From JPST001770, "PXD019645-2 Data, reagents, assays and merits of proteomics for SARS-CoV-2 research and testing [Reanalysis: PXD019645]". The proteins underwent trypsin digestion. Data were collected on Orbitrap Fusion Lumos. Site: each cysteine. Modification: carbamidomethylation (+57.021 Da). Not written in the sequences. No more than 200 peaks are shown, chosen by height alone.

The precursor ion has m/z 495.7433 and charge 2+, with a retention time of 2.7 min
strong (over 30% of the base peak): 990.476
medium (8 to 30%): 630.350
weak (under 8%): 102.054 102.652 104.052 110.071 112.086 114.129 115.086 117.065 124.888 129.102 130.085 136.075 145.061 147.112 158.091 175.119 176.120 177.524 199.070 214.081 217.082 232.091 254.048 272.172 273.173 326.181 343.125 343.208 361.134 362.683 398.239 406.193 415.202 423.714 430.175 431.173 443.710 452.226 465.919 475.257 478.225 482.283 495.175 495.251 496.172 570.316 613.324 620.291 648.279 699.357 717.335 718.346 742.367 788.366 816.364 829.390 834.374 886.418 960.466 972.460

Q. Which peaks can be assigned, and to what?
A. 175.119 -> y(1) | 343.208 -> y(3) | 630.350 -> y(5) | 423.714 -> y(7)^2+ | 452.226 -> y(8)^2+ | 145.061 -> b(2) | 232.091 -> b(3) | 361.134 -> b(4) | 648.279 -> b(6) | 816.364 -> b(8) | 158.091 -> y(1)-NH3 | 326.181 -> y(3)-NH3 | 482.283 -> y(4)-NH3 | 613.324 -> y(5)-NH3 | 742.367 -> y(6)-NH3 | 829.390 -> y(7)-NH3 | 415.202 -> y(7)-NH3^2+ | 886.418 -> y(8)-NH3 | 443.710 -> y(8)-NH3^2+ | 214.081 -> b(3)-H2O | 343.125 -> b(4)-H2O | 117.065 -> a(2) | 788.366 -> a(8) | 990.476 -> prec | 102.054 -> imm(E) | 104.052 -> imm(M) | 112.086 -> imm(R-NH3) | 176.120 -> y(1) isotope

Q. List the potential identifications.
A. SGSEMRPAR
Match confidence: 99%

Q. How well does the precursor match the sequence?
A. Theoretical m/z = 495.7429, thus error = +0.8 ppm.

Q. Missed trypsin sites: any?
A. None present.